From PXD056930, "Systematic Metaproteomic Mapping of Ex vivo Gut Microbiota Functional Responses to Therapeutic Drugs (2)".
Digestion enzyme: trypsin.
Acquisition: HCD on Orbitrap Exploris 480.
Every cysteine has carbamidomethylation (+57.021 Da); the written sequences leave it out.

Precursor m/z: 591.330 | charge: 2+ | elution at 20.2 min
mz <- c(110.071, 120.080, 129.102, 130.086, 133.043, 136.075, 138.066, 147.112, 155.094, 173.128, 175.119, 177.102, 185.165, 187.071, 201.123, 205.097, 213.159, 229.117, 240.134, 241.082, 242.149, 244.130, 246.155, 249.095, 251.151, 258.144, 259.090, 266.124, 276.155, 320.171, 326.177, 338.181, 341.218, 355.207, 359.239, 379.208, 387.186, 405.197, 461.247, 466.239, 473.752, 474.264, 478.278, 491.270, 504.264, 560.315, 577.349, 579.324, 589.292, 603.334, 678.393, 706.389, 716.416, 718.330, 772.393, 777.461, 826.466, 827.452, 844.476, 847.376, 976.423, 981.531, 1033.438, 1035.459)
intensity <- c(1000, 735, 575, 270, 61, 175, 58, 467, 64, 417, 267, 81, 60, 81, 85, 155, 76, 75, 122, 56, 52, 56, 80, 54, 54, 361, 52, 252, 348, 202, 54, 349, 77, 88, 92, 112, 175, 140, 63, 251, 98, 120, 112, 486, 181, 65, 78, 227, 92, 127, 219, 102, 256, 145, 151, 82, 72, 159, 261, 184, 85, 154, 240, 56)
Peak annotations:
147.11,y1
276.16,y2
405.20,y3
504.26,y4
603.33,y5
716.42,y6
844.48,y7
981.53,y8
491.27,y8^2+
201.12,b2
338.18,b3
466.24,b4
579.32,b5
678.39,b6
777.46,b7
129.10,y1-H2O
130.09,y1-NH3
258.14,y2-H2O
387.19,y3-H2O
826.47,y7-H2O
827.45,y7-NH3
320.17,b3-H2O
173.13,a2
185.17,internal LV-CO
213.16,internal LV
229.12,internal VE
241.08,internal EE-H2O
242.15,internal QL
251.15,internal LH
259.09,internal EE
266.12,internal HQ
341.22,internal QLV
379.21,internal LHQ
478.28,internal HQLV
110.07,immonium H
Match: SLHQLVVEEK 0.99
Molecular formula: C52H88N14O17; Theoretical neutral mass: 1180.6452 Da; Explained intensity: 68%; Cleavages seen: 8 of 9; Precursor neutral mass: 1180.645 Da
Probably mixed in: FGEEEDDIAR (2+), giving y1 175.12, b2 205.10, y2 246.16, y3 359.24, y4 474.26, y5 589.29, y6 718.33, y7 847.38, y8 976.42, y9 1033.44